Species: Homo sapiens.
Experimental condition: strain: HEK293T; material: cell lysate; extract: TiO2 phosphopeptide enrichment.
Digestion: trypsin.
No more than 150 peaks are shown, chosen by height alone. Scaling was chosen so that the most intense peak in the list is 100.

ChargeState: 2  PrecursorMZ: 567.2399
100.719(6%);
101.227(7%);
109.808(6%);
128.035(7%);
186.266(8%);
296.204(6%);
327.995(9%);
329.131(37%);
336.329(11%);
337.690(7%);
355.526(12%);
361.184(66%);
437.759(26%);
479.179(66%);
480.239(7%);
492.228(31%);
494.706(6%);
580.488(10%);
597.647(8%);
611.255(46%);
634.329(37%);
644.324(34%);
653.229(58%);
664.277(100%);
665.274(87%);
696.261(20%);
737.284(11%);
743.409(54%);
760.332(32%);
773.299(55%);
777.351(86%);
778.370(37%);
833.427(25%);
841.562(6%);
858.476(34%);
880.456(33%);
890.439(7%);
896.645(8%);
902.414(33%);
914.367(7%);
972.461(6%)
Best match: Y[+79.9663]LLGDMEGR - 0.99
Modified residues: phosphorylation on Y1 | Calculated mass: 1132.4624 Da | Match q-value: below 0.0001 | Taxon: Homo sapiens | Observed mass: 1132.465 Da
Annotation: 329.131 a2, 361.184 y3, 492.228 y4, 664.277 y6, 760.332 y7-17, 773.299 b6, 777.351 y7, 890.439 y8